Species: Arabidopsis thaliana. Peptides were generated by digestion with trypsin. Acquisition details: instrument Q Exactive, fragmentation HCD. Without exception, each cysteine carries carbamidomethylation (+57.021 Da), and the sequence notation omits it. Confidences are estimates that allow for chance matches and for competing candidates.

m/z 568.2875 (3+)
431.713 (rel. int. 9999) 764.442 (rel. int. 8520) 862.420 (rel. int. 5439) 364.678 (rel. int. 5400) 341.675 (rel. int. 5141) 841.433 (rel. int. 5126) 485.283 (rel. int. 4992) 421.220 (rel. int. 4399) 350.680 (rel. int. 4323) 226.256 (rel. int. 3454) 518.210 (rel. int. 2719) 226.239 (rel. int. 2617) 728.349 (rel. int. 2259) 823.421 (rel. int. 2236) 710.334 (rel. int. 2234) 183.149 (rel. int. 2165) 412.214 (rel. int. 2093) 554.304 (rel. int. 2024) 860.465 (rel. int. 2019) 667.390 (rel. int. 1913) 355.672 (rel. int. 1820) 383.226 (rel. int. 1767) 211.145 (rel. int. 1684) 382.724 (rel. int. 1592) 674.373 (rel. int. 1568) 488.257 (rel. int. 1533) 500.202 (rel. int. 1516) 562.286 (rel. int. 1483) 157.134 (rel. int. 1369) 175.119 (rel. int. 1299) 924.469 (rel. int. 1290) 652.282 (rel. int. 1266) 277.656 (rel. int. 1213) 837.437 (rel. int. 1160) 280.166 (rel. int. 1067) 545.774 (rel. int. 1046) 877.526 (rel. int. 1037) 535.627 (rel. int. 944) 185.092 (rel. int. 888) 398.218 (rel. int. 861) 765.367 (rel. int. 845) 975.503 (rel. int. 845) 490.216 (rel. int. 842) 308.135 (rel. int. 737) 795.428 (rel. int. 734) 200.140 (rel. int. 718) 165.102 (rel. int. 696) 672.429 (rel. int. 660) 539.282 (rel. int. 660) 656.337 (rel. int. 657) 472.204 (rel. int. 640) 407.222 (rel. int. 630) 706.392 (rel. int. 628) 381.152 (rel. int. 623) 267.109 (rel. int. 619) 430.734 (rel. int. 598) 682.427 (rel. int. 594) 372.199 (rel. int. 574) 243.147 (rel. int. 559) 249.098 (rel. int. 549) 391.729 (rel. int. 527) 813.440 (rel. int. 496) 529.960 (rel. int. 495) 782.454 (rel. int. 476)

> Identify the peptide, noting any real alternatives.
EHNHPLLPLS(ph)PNVR
Probability correct: 0.99
Could also be: none

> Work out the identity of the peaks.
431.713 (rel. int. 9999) [y7++] 764.442 (rel. int. 8520) [y7-H3PO4+] 862.420 (rel. int. 5439) [y7+] 364.678 (rel. int. 5400) [b6++] 341.675 (rel. int. 5141) [unassigned] 841.433 (rel. int. 5126) [b7+] 485.283 (rel. int. 4992) [y4+] 421.220 (rel. int. 4399) [b7++] 350.680 (rel. int. 4323) [unassigned] 226.256 (rel. int. 3454) [unassigned] 518.210 (rel. int. 2719) [b4+] 226.239 (rel. int. 2617) [unassigned] 728.349 (rel. int. 2259) [b6+] 823.421 (rel. int. 2236) [b7-H2O+] 710.334 (rel. int. 2234) [b6-H2O+] 183.149 (rel. int. 2165) [internal PL-CO] 412.214 (rel. int. 2093) [b7-H2O++] 554.304 (rel. int. 2024) [y5-H3PO4+] 860.465 (rel. int. 2019) [unassigned] 667.390 (rel. int. 1913) [y6-H3PO4+] 355.672 (rel. int. 1820) [b6-H2O++] 383.226 (rel. int. 1767) [unassigned] 211.145 (rel. int. 1684) [internal PL] 382.724 (rel. int. 1592) [y7-H3PO4++] 674.373 (rel. int. 1568) [unassigned] 488.257 (rel. int. 1533) [y8++] 500.202 (rel. int. 1516) [b4-H2O+] 562.286 (rel. int. 1483) [p-H2O+++] 157.134 (rel. int. 1369) [unassigned] 175.119 (rel. int. 1299) [y1+] 924.469 (rel. int. 1290) [unassigned] 652.282 (rel. int. 1266) [y5+] 277.656 (rel. int. 1213) [y5-H3PO4++] 837.437 (rel. int. 1160) [unassigned] 280.166 (rel. int. 1067) [unassigned] 545.774 (rel. int. 1046) [unassigned] 877.526 (rel. int. 1037) [y8-H3PO4+] 535.627 (rel. int. 944) [p-H3PO4+++] 185.092 (rel. int. 888) [unassigned] 398.218 (rel. int. 861) [unassigned] 765.367 (rel. int. 845) [y6+] 975.503 (rel. int. 845) [y8+] 490.216 (rel. int. 842) [a4+] 308.135 (rel. int. 737) [b5++] 795.428 (rel. int. 734) [unassigned] 200.140 (rel. int. 718) [unassigned] 165.102 (rel. int. 696) [unassigned] 672.429 (rel. int. 660) [unassigned] 539.282 (rel. int. 660) [unassigned] 656.337 (rel. int. 657) [unassigned] 472.204 (rel. int. 640) [unassigned] 407.222 (rel. int. 630) [unassigned] 706.392 (rel. int. 628) [unassigned] 381.152 (rel. int. 623) [b3+] 267.109 (rel. int. 619) [b2+] 430.734 (rel. int. 598) [unassigned] 682.427 (rel. int. 594) [unassigned] 372.199 (rel. int. 574) [unassigned] 243.147 (rel. int. 559) [y4++] 249.098 (rel. int. 549) [b2-H2O+] 391.729 (rel. int. 527) [unassigned] 813.440 (rel. int. 496) [a7+] 529.960 (rel. int. 495) [unassigned] 782.454 (rel. int. 476) [unassigned]

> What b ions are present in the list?
b2, b3, b4, b5, b6 and b7.

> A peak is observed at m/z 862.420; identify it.
m/z 862.420: y7+, the last 7 residues (PLSPNVR), charge 1+.

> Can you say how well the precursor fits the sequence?
The calculated m/z comes out at 568.2857, for an error of +3.2 ppm.

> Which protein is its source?
EF-hand domain-containing protein (C24_LOCUS11916, A0A5S9XB53), residues 291 to 304; number of other genes with the same peptide: 3.